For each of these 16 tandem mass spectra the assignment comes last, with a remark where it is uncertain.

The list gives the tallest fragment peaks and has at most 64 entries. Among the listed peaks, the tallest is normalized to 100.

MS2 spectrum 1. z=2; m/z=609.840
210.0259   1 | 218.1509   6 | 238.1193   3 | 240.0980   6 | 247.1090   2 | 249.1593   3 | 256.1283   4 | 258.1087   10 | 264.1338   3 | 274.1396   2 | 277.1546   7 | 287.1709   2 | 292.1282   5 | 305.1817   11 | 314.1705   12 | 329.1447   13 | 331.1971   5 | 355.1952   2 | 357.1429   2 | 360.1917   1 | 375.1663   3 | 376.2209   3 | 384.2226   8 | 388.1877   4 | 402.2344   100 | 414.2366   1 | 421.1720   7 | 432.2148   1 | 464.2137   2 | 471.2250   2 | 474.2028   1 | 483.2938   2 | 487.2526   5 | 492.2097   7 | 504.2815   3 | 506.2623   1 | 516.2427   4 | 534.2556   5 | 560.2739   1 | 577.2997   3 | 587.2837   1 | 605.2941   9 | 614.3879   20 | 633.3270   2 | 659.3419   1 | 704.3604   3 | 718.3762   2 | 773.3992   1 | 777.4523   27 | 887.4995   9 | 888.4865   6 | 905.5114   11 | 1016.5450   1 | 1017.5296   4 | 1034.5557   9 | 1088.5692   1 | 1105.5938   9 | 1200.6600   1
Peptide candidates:
  IAEQYLVPSAK: 99%
Modifications: none
Annotation:
| m/z | ion |
|---|---|
| 218.1509 | y2+ |
| 238.1193 | int PSA-H2O |
| 240.0980 | int EQ-H2O |
| 249.1593 | int YL-CO |
| 256.1283 | int PSA |
| 258.1087 | int EQ |
| 264.1338 | int QY-CO |
| 277.1546 | int YL |
| 287.1709 | y3-H2O+ |
| 292.1282 | int QY |
| 305.1817 | y3+ |
| 314.1705 | b3+ |
| 329.1447 | int AEQ |
| 355.1952 | int VPSA |
| 376.2209 | int YLV |
| 384.2226 | y4-H2O+ |
| 402.2344 | y4+ |
| 421.1720 | int EQY |
| 483.2938 | y5-H2O+ |
| 492.2097 | int AEQY |
| 504.2815 | int QYLV |
| 534.2556 | int EQYL |
| 577.2997 | a5+ |
| 587.2837 | b5-H2O+ |
| 605.2941 | b5+ |
| 614.3879 | y6+ |
| 718.3762 | b6+ |
| 777.4523 | y7+ |
| 887.4995 | y8-H2O+ |
| 888.4865 | y8-NH3+ |
| 905.5114 | y8+ |
| 1016.5450 | y9-H2O+ |
| 1017.5296 | y9-NH3+ |
| 1034.5557 | y9+ |
| 1088.5692 | y10-NH3+ |
| 1105.5938 | y10+ |

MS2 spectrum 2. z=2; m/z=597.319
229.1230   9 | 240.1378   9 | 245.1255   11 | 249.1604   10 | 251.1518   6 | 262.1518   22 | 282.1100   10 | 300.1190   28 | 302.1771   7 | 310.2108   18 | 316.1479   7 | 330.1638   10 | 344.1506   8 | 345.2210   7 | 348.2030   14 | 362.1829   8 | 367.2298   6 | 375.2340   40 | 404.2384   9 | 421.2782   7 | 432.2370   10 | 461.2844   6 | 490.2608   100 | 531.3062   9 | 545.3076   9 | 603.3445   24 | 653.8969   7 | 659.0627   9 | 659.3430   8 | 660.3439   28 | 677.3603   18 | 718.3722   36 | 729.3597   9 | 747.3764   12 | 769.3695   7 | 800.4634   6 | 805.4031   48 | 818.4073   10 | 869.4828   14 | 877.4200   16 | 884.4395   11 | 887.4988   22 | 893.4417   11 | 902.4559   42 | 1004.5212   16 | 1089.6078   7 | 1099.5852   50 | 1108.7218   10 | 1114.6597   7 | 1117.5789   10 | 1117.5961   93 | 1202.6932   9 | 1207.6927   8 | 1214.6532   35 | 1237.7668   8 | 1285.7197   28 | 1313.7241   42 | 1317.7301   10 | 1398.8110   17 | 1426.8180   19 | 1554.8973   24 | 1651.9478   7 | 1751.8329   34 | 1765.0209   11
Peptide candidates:
  YLVFNPDGLR: 60%
Annotation:
| m/z | ion |
|---|---|
| 249.1604 | a2+ |
| 345.2210 | y3+ |
| 818.4073 | y7+ |

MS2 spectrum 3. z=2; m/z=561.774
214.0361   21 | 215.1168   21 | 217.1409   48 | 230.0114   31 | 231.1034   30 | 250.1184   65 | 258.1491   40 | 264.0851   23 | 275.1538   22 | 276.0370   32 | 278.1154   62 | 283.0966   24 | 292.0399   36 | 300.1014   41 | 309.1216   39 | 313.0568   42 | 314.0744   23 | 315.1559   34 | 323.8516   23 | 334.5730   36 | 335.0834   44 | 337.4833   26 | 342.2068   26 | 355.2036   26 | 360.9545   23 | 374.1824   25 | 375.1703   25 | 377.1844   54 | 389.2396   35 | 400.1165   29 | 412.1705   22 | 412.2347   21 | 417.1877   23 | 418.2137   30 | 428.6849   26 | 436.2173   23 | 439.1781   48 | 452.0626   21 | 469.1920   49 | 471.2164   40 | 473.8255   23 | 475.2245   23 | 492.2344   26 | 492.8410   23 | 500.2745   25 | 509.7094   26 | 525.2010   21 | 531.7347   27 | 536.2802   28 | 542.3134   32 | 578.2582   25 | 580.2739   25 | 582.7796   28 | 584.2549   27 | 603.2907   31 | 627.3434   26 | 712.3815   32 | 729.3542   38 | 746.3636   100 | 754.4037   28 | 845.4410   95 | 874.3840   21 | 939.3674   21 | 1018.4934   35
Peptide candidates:
  NYVNDQLEK: 90%
Modifications: none
Annotation:
| m/z | ion |
|---|---|
| 250.1184 | a2+ |
| 258.1491 | y2-H2O+ |
| 278.1154 | b2+ |
| 377.1844 | b3+ |
| 389.2396 | y3+ |
| 500.2745 | y4-NH3+ |
| 845.4410 | y7+ |

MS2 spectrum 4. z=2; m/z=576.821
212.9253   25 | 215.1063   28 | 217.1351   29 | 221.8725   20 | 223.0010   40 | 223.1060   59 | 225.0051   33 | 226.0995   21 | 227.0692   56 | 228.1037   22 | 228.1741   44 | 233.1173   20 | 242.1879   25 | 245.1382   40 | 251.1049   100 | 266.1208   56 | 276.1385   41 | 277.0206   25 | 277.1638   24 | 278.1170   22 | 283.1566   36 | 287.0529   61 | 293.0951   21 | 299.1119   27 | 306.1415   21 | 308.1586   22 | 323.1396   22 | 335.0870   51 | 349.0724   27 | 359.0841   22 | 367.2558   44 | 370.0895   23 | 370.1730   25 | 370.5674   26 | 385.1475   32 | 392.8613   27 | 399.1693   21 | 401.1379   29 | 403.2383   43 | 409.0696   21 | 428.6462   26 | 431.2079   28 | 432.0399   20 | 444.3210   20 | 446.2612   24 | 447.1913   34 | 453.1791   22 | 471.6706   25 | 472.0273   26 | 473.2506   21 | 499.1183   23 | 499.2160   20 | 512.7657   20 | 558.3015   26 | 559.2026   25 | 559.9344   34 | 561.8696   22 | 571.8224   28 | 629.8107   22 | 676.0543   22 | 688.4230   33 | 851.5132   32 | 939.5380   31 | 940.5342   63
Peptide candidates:
  DVSYIMAILK: 90%
Modifications: none
Annotation:
| m/z | ion |
|---|---|
| 215.1063 | b2+ |
| 242.1879 | y2-H2O+ |
| 444.3210 | y4+ |
| 447.1913 | b4-H2O+ |
| 851.5132 | y7+ |

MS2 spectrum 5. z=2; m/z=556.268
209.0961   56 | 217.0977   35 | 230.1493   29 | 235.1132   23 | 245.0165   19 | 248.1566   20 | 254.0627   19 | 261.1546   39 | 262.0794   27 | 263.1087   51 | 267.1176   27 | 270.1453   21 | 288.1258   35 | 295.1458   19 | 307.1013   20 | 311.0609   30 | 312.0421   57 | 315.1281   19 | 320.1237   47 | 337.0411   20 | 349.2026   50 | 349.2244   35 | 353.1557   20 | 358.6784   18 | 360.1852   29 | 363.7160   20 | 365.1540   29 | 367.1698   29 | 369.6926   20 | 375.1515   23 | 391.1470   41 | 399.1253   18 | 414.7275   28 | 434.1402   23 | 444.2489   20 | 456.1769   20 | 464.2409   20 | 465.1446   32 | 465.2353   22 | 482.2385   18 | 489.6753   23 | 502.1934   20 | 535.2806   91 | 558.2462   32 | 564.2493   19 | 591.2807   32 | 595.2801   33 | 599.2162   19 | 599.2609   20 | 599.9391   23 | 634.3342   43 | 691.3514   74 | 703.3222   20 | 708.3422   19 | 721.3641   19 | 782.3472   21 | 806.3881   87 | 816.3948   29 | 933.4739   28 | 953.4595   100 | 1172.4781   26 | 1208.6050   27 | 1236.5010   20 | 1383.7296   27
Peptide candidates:
  GTFDGVADTTK: 95%
Modifications: none
Annotation:
| m/z | ion |
|---|---|
| 230.1493 | y2-H2O+ |
| 248.1566 | y2+ |
| 320.1237 | int FDG |
| 349.2026 | y3+ |
| 464.2409 | y4+ |
| 535.2806 | y5+ |
| 634.3342 | y6+ |
| 691.3514 | y7+ |
| 806.3881 | y8+ |
| 953.4595 | y9+ |

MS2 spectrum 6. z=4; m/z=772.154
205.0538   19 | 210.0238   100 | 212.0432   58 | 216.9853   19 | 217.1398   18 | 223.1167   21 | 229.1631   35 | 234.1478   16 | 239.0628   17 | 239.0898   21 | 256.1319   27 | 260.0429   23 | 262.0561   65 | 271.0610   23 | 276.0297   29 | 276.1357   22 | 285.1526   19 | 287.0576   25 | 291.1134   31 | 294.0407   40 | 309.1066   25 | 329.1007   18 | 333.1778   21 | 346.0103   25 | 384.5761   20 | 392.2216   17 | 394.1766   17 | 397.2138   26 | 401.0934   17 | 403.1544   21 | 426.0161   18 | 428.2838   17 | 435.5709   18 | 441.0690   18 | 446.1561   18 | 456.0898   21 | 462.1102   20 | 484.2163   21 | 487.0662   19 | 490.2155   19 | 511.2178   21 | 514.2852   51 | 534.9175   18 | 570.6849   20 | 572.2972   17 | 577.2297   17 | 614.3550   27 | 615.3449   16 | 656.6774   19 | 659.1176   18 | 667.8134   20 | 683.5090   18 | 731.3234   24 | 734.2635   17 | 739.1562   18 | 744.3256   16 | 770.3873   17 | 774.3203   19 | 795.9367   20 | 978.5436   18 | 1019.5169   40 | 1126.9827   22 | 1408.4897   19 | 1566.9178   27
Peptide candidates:
  FQNIDSGNVPTISGVNEISSNNNILLGLR: 60%
Annotation:
| m/z | ion |
|---|---|
| 276.1357 | b2+ |
| 744.3256 | b7-H2O+ |

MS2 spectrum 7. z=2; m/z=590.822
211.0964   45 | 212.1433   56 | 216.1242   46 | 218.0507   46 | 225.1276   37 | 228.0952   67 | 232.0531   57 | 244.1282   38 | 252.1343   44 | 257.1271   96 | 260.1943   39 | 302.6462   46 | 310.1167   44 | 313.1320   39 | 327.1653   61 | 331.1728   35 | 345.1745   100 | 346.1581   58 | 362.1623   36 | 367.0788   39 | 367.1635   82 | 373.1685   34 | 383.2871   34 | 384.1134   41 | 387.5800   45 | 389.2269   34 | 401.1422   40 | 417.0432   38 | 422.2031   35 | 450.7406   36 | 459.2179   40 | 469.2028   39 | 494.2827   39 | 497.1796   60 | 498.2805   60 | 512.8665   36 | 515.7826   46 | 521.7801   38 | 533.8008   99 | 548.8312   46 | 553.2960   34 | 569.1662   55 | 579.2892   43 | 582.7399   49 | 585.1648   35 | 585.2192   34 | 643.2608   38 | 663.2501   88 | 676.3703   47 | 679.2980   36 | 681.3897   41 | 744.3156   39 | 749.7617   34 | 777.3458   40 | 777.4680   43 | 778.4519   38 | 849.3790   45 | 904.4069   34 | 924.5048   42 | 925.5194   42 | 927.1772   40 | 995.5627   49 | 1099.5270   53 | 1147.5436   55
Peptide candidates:
  NAAFPKEYIK: 95%
Modifications: none
Annotation:
| m/z | ion |
|---|---|
| 257.1271 | b3+ |
| 260.1943 | y2+ |
| 389.2269 | y6++ |
| 498.2805 | y8++ |
| 533.8008 | y9++ |
| 904.4069 | b8-NH3+ |
| 924.5048 | y7+ |
| 995.5627 | y8+ |

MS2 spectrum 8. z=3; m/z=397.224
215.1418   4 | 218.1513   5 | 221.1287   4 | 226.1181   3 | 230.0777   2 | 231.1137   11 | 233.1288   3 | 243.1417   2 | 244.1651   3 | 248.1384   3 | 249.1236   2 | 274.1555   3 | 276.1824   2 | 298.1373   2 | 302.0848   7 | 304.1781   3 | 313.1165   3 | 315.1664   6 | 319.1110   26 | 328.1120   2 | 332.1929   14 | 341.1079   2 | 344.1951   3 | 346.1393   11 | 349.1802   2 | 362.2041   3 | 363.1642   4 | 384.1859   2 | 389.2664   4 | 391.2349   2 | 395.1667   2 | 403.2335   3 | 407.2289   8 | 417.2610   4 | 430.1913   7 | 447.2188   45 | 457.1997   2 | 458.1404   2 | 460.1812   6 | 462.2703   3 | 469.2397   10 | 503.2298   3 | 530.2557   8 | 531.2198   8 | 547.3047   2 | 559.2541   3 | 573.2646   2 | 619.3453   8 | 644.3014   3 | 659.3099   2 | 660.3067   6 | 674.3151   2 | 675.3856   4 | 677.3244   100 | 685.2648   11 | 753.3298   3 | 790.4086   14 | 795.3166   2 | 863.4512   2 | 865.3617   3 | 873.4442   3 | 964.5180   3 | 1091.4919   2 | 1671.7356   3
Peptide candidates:
  RFLPESELAK: 90%
Modifications: none
Annotation:
| m/z | ion |
|---|---|
| 218.1513 | y2+ |
| 274.1555 | y5++ |
| 276.1824 | a2+ |
| 304.1781 | b2+ |
| 389.2664 | a3+ |
| 417.2610 | b3+ |
| 547.3047 | y5+ |

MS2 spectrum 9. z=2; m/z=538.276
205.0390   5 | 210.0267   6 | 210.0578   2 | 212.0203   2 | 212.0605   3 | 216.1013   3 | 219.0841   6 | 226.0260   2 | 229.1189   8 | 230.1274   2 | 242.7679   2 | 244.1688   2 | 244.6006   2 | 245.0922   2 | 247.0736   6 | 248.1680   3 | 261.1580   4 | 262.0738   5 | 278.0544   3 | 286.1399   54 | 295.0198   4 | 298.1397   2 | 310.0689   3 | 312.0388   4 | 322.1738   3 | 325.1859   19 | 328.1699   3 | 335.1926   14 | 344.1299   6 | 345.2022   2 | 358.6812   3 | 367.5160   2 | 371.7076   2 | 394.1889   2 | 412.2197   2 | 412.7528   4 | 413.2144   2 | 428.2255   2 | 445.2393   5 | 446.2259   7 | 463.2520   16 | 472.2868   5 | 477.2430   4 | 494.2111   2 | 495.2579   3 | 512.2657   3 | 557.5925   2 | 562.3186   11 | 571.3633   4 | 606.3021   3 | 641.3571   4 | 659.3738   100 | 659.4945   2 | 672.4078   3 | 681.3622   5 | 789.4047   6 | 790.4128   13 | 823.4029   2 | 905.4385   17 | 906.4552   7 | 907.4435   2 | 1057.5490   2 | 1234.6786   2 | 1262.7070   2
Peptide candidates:
  GLDMPVQSTK: 99%
Modifications: none
Annotation:
| m/z | ion |
|---|---|
| 229.1189 | int LD |
| 247.0736 | int DM |
| 286.1399 | b3+ |
| 325.1859 | int PVQ |
| 328.1699 | int MPV |
| 335.1926 | y3+ |
| 344.1299 | int DMP |
| 412.2197 | int PVQS |
| 445.2393 | y4-H2O+ |
| 446.2259 | y4-NH3+ |
| 463.2520 | y4+ |
| 562.3186 | y5+ |
| 641.3571 | y6-H2O+ |
| 659.3738 | y6+ |
| 790.4128 | y7+ |
| 905.4385 | y8+ |

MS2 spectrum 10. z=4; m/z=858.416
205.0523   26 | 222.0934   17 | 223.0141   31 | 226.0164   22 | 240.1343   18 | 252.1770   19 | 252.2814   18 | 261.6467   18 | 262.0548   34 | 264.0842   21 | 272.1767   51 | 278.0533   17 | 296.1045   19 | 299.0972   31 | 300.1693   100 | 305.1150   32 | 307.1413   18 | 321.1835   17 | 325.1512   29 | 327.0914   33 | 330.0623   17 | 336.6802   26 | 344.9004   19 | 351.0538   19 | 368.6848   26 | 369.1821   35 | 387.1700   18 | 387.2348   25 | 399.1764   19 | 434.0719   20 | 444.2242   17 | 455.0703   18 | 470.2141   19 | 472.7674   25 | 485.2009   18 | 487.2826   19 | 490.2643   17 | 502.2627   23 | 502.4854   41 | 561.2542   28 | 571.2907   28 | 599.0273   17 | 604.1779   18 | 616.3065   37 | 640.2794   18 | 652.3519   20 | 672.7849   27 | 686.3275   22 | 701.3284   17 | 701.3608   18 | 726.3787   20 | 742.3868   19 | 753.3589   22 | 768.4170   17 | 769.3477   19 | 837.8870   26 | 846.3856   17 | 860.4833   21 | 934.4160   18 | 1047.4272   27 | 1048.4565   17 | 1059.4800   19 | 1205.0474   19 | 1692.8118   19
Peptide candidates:
  WIPGTLTNSTEISGIWEKQEIDSNDNPTER: 60%
Annotation:
| m/z | ion |
|---|---|
| 272.1767 | a2+ |
| 300.1693 | b2+ |
| 502.2627 | y4+ |
| 616.3065 | y5+ |
| 837.8870 | y14++ |
| 1047.4272 | y9+ |
| 1059.4800 | y18++ |

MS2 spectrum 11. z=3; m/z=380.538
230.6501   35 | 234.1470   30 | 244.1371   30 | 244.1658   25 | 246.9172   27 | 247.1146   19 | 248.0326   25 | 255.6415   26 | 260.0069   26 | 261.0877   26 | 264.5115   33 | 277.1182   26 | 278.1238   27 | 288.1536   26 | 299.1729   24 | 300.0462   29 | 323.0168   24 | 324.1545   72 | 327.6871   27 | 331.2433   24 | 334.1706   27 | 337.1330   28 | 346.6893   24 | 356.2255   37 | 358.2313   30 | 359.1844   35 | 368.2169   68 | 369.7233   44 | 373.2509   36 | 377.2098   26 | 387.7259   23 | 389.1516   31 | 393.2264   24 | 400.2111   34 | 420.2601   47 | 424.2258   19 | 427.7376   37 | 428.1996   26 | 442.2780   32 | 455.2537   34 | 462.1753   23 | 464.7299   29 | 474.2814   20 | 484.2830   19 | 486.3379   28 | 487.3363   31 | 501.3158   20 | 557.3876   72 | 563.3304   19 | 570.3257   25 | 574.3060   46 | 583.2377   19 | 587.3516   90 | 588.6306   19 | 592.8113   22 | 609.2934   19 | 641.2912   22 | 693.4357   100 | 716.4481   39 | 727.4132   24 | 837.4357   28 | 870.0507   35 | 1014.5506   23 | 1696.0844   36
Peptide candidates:
  GDIC(cam)HAIVVR: 90%
Modifications: carbamidomethylation on C4
Annotation:
| m/z | ion |
|---|---|
| 356.2255 | y3-NH3+ |
| 373.2509 | y3+ |
| 427.7376 | y7++ |
| 484.2830 | y8++ |
| 486.3379 | y4+ |
| 557.3876 | y5+ |
| 583.2377 | b5+ |
| 837.4357 | y7-NH3+ |

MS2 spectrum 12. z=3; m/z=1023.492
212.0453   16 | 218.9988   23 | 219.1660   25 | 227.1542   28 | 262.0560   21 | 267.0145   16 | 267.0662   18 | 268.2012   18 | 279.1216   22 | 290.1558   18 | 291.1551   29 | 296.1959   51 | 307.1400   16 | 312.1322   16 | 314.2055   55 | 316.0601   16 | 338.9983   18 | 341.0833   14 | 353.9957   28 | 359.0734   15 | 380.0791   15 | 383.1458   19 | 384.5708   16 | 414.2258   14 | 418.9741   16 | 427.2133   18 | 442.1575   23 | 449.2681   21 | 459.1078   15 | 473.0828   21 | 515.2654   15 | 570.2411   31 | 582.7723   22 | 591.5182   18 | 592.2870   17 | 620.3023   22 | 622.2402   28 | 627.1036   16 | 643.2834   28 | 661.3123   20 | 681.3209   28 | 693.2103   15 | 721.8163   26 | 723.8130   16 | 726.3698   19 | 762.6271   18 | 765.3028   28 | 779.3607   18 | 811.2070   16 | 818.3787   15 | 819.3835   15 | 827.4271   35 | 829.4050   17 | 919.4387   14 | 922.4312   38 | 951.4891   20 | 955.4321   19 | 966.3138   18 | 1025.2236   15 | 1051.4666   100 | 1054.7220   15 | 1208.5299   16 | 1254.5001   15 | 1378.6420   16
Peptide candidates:
  VTLYLDDKNNINSNNWLENFEELDR: 60%
Annotation:
| m/z | ion |
|---|---|
| 296.1959 | b3-H2O+ |
| 314.2055 | b3+ |
| 582.7723 | y9++ |
| 661.3123 | y5+ |
| 922.4312 | y7+ |
| 1051.4666 | y8+ |

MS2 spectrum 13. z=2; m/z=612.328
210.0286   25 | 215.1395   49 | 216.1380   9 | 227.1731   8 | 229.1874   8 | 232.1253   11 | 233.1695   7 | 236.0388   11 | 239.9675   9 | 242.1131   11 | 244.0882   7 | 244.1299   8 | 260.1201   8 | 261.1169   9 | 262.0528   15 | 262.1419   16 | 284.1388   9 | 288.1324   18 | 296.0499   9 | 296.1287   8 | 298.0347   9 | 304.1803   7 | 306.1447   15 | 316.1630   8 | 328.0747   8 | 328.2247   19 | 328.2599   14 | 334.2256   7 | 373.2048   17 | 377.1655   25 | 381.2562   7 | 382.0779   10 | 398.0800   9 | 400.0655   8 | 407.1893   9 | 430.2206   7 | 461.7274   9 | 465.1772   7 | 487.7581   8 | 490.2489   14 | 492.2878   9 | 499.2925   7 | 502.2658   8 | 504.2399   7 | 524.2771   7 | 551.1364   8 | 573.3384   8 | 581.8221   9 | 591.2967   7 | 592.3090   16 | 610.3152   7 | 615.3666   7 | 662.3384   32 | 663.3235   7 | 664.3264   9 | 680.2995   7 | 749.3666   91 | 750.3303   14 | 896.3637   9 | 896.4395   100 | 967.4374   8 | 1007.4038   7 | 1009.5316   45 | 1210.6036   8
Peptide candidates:
  TLLFSATLDDK: 99%
Modifications: none
Annotation:
| m/z | ion |
|---|---|
| 215.1395 | b2+ |
| 244.1299 | y2-H2O+ |
| 262.1419 | y2+ |
| 306.1447 | int FSA |
| 328.2247 | b3+ |
| 377.1655 | y3+ |
| 490.2489 | y4+ |
| 591.2967 | y5+ |
| 662.3384 | y6+ |
| 749.3666 | y7+ |
| 896.4395 | y8+ |
| 1009.5316 | y9+ |

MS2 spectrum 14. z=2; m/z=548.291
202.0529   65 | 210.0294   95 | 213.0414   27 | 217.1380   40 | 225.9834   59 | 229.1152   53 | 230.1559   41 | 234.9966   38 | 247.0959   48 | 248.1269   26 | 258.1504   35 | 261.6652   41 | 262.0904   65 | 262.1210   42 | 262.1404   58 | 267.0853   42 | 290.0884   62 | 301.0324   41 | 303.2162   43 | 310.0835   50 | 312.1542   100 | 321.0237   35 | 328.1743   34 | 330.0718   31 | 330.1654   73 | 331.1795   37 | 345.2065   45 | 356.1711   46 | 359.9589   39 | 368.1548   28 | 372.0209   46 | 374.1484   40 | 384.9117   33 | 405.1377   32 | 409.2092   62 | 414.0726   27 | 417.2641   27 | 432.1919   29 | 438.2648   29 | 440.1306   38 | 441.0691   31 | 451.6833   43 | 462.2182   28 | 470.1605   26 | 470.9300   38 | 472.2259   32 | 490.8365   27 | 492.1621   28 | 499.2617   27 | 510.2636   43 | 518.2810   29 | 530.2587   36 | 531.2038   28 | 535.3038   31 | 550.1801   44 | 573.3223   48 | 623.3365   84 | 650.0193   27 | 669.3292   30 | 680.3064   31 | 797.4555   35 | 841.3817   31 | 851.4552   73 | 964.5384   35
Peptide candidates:
  MILDTIFDK: 90%
Modifications: none
Annotation:
| m/z | ion |
|---|---|
| 217.1380 | a2+ |
| 262.1404 | y2+ |
| 409.2092 | y3+ |
| 623.3365 | y5+ |
| 851.4552 | y7+ |
| 964.5384 | y8+ |

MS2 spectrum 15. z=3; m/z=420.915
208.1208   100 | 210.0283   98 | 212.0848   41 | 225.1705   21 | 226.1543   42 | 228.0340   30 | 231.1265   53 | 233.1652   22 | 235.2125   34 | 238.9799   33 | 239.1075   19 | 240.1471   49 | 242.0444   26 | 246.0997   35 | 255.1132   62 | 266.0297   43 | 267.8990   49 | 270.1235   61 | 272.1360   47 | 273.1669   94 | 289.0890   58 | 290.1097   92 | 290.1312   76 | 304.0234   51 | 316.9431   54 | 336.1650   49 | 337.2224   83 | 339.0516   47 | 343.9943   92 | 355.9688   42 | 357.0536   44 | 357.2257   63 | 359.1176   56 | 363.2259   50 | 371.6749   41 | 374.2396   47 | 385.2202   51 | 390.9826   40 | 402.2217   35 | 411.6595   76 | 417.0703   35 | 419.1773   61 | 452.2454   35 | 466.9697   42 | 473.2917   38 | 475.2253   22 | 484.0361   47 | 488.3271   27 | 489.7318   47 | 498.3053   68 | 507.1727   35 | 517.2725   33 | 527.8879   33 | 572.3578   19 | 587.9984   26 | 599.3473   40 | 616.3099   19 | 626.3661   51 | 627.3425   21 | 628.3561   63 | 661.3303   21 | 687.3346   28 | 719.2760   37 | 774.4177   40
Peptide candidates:
  DRILEFIAVGK: 90%
Modifications: none
Annotation:
| m/z | ion |
|---|---|
| 255.1132 | b2-NH3+ |
| 272.1360 | b2+ |
| 357.2257 | a3+ |
| 374.2396 | y4+ |
| 385.2202 | b3+ |
| 498.3053 | b4+ |
| 627.3425 | b5+ |
| 774.4177 | b6+ |

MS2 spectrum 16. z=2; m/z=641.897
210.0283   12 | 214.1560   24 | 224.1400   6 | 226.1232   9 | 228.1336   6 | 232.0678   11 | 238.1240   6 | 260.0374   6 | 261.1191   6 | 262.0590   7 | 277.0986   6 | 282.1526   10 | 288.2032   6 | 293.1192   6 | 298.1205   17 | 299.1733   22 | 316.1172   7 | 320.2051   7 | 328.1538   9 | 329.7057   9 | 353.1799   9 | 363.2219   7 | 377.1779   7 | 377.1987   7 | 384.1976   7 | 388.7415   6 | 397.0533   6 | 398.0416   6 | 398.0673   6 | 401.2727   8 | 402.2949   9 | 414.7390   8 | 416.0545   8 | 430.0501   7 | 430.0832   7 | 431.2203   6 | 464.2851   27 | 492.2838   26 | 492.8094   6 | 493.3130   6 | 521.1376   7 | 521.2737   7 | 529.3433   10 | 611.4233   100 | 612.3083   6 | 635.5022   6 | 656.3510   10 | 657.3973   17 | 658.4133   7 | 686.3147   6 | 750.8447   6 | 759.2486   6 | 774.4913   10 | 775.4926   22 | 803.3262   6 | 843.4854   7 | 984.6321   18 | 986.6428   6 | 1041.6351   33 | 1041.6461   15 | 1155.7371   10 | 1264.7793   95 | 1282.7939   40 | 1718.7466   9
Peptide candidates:
  QLGPLYPILLR: 99%
Modifications: none
Annotation:
| m/z | ion |
|---|---|
| 214.1560 | a2+ |
| 224.1400 | b2-H2O+ |
| 288.2032 | y2+ |
| 299.1733 | b3+ |
| 492.2838 | b5-NH3+ |
| 492.8094 | y8++ |
| 493.3130 | y8++ 13C |
| 611.4233 | y5+ |
| 774.4913 | y6+ |
| 984.6321 | y8+ |
| 1041.6461 | y9+ |
| 1282.7939 | p+ |

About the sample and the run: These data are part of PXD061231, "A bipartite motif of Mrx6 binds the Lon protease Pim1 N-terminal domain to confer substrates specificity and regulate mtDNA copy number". Organism of origin: Saccharomyces cerevisiae. Isolated mitochondria solubilised in urea/thiourea, reduced, alkylated, trypsin digested (or on-bead digestion after immunoprecipitation), C18 stage-tip desalting; nano-LC C18 90 min gradient on Impact II Q-TOF, data-dependent top-18 MS/MS. enzyme=trypsin. Measured on impact II. These are deconvoluted peaks, so an ion of higher charge, the precursor included, can appear at its 1+ m/z.